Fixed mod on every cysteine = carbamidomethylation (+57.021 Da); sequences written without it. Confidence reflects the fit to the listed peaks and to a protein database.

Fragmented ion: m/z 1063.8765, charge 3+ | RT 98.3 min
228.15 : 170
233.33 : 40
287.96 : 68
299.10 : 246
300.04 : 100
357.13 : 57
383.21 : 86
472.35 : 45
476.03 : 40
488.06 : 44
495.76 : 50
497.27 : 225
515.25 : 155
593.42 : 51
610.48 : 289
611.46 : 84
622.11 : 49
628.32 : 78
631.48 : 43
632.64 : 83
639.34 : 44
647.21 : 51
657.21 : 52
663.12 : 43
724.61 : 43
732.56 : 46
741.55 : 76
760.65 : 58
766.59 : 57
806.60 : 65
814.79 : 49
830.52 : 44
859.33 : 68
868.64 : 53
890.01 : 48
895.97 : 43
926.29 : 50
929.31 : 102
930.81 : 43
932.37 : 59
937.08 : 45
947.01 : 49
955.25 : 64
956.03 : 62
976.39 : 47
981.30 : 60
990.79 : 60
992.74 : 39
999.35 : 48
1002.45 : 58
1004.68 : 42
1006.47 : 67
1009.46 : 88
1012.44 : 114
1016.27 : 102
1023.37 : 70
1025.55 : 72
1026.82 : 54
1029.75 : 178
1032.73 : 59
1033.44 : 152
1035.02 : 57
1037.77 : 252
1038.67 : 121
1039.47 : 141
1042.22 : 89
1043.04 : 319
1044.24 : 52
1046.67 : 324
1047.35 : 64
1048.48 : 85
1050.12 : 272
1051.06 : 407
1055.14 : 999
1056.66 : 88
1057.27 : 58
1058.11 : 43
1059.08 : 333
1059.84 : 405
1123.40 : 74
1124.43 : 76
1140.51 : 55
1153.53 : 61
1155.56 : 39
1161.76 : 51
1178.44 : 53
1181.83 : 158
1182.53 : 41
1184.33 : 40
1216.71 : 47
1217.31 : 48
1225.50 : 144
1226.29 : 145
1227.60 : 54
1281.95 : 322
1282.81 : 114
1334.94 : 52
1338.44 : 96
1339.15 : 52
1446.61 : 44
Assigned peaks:
m/z 631.48: y5
m/z 929.31: y17 2+
m/z 1043.04: y19 2+ +DI
m/z 1181.83: y22 2+ +GGY
m/z 1225.50: y23 2+ +S
m/z 1281.95: y24 2+ +I
m/z 1338.44: y25 2+ +I
m/z 228.15: b2 +[Carbamyl]-AL
m/z 299.10: b3 +A
m/z 515.25: b5 +DT
m/z 628.32: b6 +I
m/z 741.55: b7 +I
m/z 497.27: b5-H2O
Candidate: [Carbamyl]-ALADTIISGGYDITSGGTDNHLMLVDLQKK, probability 0.35
Observed mass: 3188.608 Da

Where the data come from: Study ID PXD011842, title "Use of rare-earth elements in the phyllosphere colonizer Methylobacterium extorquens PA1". The sample was obtained from Methylorubrum extorquens PA1. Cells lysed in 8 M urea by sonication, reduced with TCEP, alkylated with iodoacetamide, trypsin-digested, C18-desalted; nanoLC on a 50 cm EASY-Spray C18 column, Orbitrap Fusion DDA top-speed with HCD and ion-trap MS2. Sample conditions: strain: PA1; material: bacterial cells; setting: in planta (Arabidopsis thaliana phyllosphere). The sample was digested using trypsin. For these measurements the instrument was Orbitrap Fusion and fragmentation was done by HCD. Expect fragment mass errors of up to 0.5 m/z.